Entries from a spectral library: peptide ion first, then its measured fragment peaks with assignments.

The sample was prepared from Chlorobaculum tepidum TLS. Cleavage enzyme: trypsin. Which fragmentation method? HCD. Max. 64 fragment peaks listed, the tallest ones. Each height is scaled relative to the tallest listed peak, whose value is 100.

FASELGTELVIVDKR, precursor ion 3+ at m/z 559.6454
183.149 <14.01%>
185.128 <8.07%>
185.164 <13.83%> <internal LV-CO>
189.087 <17.72%> <internal SE-CO>
191.118 <82.42%> <a2>
197.128 <7.12%>
199.180 <12.29%>
201.123 <17.54%>
213.086 <6.65%>
213.160 <6.83%> <internal LV>
215.139 <16.31%> <internal EL-CO>
217.082 <38.18%> <internal SE>
219.113 <52.69%> <b2>
229.118 <18.15%>
233.165 <16.78%>
240.098 <7.74%>
243.134 <6.36%> <internal EL>
244.165 <8.58%>
249.160 <6.89%>
261.159 <19.12%>
270.108 <20.32%> <internal ASE-H2O>
287.175 <8.02%>
288.119 <13.01%> <internal ASE>
288.135 <6.71%> <b3-H2O>
300.155 <30.47%> <internal ELG>
303.214 <100.00%> <y2>
312.155 <6.88%> <internal SEL-H2O>
330.166 <6.39%> <internal SEL>
332.197 <7.48%>
360.894 <6.84%>
376.187 <26.20%>
383.192 <9.57%>
385.245 <6.24%>
401.205 <13.23%> <internal ASEL>
417.178 <6.05%> <b4-H2O>
418.241 <17.19%> <y3>
434.287 <7.46%>
447.224 <30.93%>
490.261 <8.53%>
515.238 <6.30%>
517.267 <7.23%>
517.309 <25.44%> <y4>
536.821 <6.79%> <y9^2+>
544.345 <9.11%>
565.331 <11.99%> <y10^2+>
610.226 <6.11%>
621.876 <15.01%> <y11^2+>
630.394 <64.99%> <y5>
700.400 <7.01%>
712.350 <6.85%>
726.869 <6.43%>
729.461 <53.22%> <y6>
729.911 <18.12%> <y13^2+>
765.426 <7.44%> <y14^2+>
779.370 <6.91%>
817.367 <6.01%> <b8-H2O>
842.545 <37.60%> <y7>
971.588 <23.75%> <y8>
1002.345 <6.38%>
1002.491 <6.04%>
1072.632 <15.30%> <y9>
1112.652 <6.38%>
1129.657 <46.95%> <y10>
1242.742 <11.92%> <y11>
Certainty: confident

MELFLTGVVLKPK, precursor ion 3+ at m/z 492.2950
183.113 <7.24%>
183.149 <7.34%>
184.315 <7.21%>
185.165 <10.62%>
188.074 <33.11%>
195.076 <7.33%>
197.128 <10.50%> <internal LT-H2O>
201.123 <10.21%>
207.126 <6.76%>
211.144 <8.23%>
215.084 <12.30%>
215.139 <25.95%> <internal LT>
216.098 <16.31%>
226.154 <17.07%> <y2-H2O>
227.833 <7.15%>
233.095 <59.77%> <a2>
233.165 <60.55%> <internal LF-CO>
242.186 <26.20%> <internal LK>
243.134 <23.30%> <internal EL>
244.165 <100.00%> <y2>
249.337 <8.58%>
251.150 <8.39%>
253.501 <6.98%>
254.148 <7.59%>
256.165 <20.68%> <internal GVV>
258.145 <19.13%> <internal TGV>
261.090 <76.51%> <b2>
261.160 <52.78%> <internal LF>
276.153 <8.49%>
292.710 <19.69%> <y5^2+>
339.201 <9.13%>
344.198 <11.61%>
344.303 <6.96%>
351.204 <8.70%>
357.214 <20.58%> <internal TGVV>
364.624 <7.76%>
372.260 <26.93%> <y3>
374.175 <45.39%> <b3>
390.202 <14.31%> <internal ELF>
393.141 <12.68%>
445.249 <13.46%>
470.297 <21.35%>
485.344 <48.97%> <y4>
521.245 <10.75%> <b4>
573.336 <8.44%>
584.413 <61.62%> <y5>
659.339 <8.41%>
697.590 <10.29%>
708.219 <8.07%>
734.419 <12.74%>
740.500 <38.53%> <y7>
841.550 <46.12%> <y8>
895.285 <11.71%>
954.633 <28.05%> <y9>
1003.424 <10.56%>
Certainty: confident